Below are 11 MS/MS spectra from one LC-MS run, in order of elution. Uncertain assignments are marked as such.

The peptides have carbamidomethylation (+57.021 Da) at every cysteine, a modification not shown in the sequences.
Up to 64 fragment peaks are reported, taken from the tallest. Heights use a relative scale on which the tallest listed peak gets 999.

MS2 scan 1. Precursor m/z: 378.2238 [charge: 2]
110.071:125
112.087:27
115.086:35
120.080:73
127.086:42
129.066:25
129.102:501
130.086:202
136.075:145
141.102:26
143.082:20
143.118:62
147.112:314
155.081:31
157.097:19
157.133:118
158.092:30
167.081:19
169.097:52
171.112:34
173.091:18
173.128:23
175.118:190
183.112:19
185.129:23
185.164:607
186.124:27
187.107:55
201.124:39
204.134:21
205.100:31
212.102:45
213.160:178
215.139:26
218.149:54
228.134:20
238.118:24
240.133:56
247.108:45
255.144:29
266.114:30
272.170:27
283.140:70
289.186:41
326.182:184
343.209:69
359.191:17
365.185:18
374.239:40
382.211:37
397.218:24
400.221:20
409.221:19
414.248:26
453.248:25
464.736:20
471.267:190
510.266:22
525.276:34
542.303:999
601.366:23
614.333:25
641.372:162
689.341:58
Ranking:
1. PAAGGVVGK (prob. 0.25)
2. QPGVQVK (prob. 0.05)
Measured neutral mass: 754.433 Da
Peak labels (first sequence):
mz,ion
129.102,y1-H2O
130.086,y1-NH3
141.102,a2
147.112,y1
169.097,b2
186.124,y2-H2O
187.107,y2-NH3
204.134,y2
240.133,b3
453.248,b6

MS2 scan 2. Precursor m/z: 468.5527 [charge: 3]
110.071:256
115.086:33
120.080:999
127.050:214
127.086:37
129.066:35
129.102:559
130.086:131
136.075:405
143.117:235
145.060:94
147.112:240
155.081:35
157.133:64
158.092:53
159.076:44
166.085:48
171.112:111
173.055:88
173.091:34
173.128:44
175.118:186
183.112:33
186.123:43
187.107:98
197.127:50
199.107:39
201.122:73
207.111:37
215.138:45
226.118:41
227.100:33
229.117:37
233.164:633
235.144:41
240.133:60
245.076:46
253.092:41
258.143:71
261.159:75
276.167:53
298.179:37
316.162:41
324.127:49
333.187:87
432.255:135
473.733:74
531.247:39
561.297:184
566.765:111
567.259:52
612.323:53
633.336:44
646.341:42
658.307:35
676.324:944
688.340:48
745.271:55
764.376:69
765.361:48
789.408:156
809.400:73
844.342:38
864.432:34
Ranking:
1. GDVADHYEELQK (prob. 0.98)
Error: -0.1 ppm
Measured neutral mass: 1402.636 Da
Peptide ends: one end was not made by the enzyme
Order not fixed by the main ion series: G1-D2, E8-Q11
Peak labels:
mz,ion
110.071,H immonium
129.102,y1-H2O
130.086,y1-NH3
136.075,Y immonium
145.060,a2
147.112,y1
173.055,b2
258.143,y2-NH3
324.127,int. ADH
473.733,y7++
531.247,y8++
566.765,y9++
646.341,y5
809.400,y6

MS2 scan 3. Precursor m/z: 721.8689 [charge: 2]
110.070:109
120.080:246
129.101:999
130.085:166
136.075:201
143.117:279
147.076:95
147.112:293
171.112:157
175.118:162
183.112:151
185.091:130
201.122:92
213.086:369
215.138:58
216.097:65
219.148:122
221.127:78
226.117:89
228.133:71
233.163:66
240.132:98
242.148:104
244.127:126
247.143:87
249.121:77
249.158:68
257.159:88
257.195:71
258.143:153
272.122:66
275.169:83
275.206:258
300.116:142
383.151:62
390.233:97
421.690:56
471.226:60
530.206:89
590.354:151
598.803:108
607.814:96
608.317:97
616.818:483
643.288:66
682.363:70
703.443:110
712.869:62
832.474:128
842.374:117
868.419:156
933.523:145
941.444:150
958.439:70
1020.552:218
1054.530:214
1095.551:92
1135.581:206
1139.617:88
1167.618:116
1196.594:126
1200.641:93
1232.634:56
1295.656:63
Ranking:
1. VFTGGIGEHDAIAR (prob. 0.70)
Measured neutral mass: 1441.723 Da
Peak labels:
mz,ion
110.070,H immonium
120.080,F immonium
175.118,y1
219.148,a2
247.143,b2
598.803,y12++
682.363,y6
712.869,precursor-H2O++
868.419,y8
1095.551,y11
1196.594,y12

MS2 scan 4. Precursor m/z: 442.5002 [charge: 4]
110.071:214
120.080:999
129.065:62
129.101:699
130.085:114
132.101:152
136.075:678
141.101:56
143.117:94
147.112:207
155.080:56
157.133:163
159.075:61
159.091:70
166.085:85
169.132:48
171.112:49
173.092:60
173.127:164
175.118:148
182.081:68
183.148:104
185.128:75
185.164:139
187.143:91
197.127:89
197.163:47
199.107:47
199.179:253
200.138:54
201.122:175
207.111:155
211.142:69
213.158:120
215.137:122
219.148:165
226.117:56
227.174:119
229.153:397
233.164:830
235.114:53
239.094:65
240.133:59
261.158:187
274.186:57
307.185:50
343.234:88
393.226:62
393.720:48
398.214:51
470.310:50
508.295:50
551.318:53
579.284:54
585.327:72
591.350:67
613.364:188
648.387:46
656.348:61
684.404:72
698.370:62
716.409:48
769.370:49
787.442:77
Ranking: no confident match
Measured neutral mass: 1765.972 Da

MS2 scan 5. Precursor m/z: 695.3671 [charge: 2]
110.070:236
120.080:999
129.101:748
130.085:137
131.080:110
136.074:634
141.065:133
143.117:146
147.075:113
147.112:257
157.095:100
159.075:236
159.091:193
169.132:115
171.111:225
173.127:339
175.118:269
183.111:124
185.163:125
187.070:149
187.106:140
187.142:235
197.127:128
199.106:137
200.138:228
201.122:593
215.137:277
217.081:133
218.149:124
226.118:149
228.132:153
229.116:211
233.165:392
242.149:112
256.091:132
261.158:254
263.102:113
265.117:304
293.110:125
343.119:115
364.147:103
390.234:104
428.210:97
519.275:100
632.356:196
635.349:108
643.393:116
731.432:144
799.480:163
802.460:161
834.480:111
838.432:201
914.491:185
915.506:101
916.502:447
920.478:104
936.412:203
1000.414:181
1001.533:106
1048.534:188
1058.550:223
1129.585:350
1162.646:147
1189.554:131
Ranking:
1. GTDSINAVLETAAK (prob. 0.99)
Error: +3.5 ppm
Measured neutral mass: 1388.720 Da
Peptide ends: one end was not made by the enzyme
Order not fixed by the main ion series: G1-T2, D3-I5, T11-A12
Peak labels:
mz,ion
129.101,y1-H2O
130.085,y1-NH3
131.080,a2
141.065,b2-H2O
147.112,y1
159.075,b2
200.138,y2-H2O
201.122,y2-NH3
218.149,y2
256.091,b3-H2O
343.119,b4-H2O
390.234,y4
519.275,y5
632.356,y6
731.432,y7
802.460,y8
916.502,y9

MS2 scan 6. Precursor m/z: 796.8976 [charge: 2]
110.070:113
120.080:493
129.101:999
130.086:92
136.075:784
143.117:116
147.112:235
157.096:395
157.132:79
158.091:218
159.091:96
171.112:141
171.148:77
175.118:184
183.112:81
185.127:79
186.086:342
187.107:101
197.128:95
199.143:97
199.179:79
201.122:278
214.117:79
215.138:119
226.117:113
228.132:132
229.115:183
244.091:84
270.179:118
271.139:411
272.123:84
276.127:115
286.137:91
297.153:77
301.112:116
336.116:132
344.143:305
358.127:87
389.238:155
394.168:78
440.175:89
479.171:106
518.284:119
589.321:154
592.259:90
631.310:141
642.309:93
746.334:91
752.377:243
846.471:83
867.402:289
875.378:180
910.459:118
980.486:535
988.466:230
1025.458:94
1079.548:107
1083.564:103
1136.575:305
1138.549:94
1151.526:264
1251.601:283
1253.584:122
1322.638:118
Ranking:
1. GVNADGVIDYAELEK (prob. 0.99)
Error: +4.8 ppm
Measured neutral mass: 1591.781 Da
Peptide ends: one end was not made by the enzyme
Order not fixed by the main ion series: G1-V2, L13-E14
Peak labels:
mz,ion
129.101,a2
130.086,y1-NH3
136.075,Y immonium
147.112,y1
157.096,b2
158.091,int. NA-CO
186.086,int. NA
201.122,int. ID-CO
214.117,int. VN
229.115,int. ID
244.091,int. ADG
270.179,int. GVI
271.139,b3
272.123,int. DGV
301.112,int. NAD
389.238,y3
440.175,b5-NH3
479.171,int. DYAE
518.284,y4
589.321,y5
752.377,y6
867.402,y7
980.486,y8
1079.548,y9
1136.575,y10
1251.601,y11
1322.638,y12

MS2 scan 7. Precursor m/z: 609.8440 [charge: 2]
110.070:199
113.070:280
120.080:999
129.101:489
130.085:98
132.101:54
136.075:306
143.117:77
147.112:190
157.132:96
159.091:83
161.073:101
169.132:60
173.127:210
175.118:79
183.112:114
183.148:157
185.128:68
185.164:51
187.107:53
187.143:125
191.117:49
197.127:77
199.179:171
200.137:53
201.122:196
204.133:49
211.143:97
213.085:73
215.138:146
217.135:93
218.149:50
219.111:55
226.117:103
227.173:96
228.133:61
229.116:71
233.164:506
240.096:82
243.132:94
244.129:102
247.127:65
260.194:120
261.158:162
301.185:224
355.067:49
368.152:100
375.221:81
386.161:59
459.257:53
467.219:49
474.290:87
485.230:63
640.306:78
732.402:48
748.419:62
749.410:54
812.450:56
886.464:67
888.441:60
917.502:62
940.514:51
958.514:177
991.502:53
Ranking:
1. FLEQQVVDKL (prob. 0.75)
Measured neutral mass: 1217.673 Da
Peak labels:
mz,ion
120.080,F immonium
132.101,y1
233.164,a2
260.194,y2
261.158,b2
368.152,int. EQQ-H2O
375.221,y3
386.161,int. EQQ
474.290,y4
485.230,int. EQQV
812.450,y7-NH3
958.514,y8

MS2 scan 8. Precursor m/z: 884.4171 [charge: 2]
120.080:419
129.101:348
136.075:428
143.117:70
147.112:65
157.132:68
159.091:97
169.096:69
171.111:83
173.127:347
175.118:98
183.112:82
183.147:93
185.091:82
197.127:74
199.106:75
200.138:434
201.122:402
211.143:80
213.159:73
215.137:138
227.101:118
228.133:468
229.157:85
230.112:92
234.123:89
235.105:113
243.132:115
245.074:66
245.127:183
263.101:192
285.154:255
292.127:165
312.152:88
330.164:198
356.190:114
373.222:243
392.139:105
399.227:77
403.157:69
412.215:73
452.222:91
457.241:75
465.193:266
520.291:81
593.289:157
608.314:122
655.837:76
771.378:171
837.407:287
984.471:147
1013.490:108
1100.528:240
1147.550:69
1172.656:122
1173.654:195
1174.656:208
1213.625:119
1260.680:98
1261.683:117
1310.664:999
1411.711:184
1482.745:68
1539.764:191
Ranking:
1. SLEYQYFPFKPEGY (prob. 0.99)
Error: +0.3 ppm
Measured neutral mass: 1766.820 Da
Peptide ends: one end was not made by the enzyme
Order not fixed by the main ion series: S1-L2, Y4-Q5, P8-F9, P11-Y14
Peak labels:
mz,ion
120.080,F immonium
136.075,Y immonium
173.127,a2
183.112,b2-H2O
201.122,b2
312.152,b3-H2O
330.164,b3
373.222,int. PFK
412.215,int. KPEG
465.193,y4
520.291,int. FPFK
593.289,y5
837.407,y7
984.471,y8
1147.550,y9

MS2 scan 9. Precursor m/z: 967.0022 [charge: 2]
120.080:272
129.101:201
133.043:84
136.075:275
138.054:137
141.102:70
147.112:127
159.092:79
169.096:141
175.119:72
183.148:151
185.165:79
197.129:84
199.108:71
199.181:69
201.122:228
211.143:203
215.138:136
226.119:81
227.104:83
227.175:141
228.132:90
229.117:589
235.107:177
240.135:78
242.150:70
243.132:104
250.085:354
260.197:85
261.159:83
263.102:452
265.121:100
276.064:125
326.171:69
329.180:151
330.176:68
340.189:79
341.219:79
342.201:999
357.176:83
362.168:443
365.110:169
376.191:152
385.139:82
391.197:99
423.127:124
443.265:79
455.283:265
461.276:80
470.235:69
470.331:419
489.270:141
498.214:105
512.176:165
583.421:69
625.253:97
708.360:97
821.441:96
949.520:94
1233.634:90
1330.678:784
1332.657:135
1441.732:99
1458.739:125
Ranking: unidentified
Measured neutral mass: 1931.990 Da

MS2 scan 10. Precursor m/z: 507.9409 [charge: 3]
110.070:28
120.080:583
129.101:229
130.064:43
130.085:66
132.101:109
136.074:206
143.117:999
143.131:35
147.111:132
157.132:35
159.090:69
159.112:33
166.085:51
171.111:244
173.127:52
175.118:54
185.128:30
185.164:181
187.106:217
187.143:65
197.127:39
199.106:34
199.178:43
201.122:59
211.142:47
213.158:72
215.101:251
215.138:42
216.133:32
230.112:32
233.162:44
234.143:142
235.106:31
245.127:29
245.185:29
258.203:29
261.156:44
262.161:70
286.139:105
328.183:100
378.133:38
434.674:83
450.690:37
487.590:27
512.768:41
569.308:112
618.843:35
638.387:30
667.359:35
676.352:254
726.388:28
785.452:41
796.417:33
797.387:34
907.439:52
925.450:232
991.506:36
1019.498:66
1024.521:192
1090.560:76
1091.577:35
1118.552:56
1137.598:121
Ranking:
1. AVDVLVEELQAVSK with a sodium ion in place of a proton (+21.982 Da); the site is not settled (prob. 0.90)
Measured neutral mass: 1520.801 Da
Peak labels:
mz,ion
129.101,y1-H2O
130.085,y1-NH3
143.117,a2
147.111,y1
159.112,int. VS-CO
171.111,b2
185.164,int. VL-CO
187.106,int. VS
213.158,int. VL
215.101,int. VD
216.133,y2-H2O
234.143,y2
286.139,b3
328.183,int. DVL
512.768,y9++
569.308,y10++
618.843,y11++
667.359,y12-H2O++
676.352,y12++
726.388,b7
796.417,y7
907.439,y8-H2O
925.450,y8
1024.521,y9
1090.560,a10
1118.552,b10
1137.598,y10

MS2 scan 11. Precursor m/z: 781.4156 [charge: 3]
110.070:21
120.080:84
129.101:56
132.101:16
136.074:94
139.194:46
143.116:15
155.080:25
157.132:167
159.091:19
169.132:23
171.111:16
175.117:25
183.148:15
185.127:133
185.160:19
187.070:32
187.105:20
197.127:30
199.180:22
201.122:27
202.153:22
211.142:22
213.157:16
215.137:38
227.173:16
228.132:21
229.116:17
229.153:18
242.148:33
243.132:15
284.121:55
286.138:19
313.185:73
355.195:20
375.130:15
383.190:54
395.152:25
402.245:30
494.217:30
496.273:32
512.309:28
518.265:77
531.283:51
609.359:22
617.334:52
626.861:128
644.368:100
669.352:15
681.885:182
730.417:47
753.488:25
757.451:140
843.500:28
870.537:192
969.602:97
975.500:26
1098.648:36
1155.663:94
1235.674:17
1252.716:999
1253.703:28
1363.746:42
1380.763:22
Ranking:
1. ALQDAGLSVSDIDDVILVGGQTR (prob. 0.90)
Error: +5.3 ppm
Measured neutral mass: 2341.225 Da
Peptide ends: one end was not made by the enzyme
Order not fixed by the main ion series: A1-L2, D4-L7, S8-V15, G19-T22
Peak labels:
mz,ion
157.132,a2
175.117,y1
185.127,b2
313.185,b3
518.265,y5
617.334,y6
669.352,b7
730.417,y7
843.500,y8

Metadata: The study tests how 312 therapeutic compounds affect the metaproteomes of six ex vivo cultured human gut microbiota, looking at functional redundancy and antimicrobial resistance proteins. This deposit holds two label-free runs from the drug-screen plates. Peptides were produced with trypsin as the protease. Tandem mass spectra were obtained on Orbitrap Exploris 480 by means of HCD fragmentation.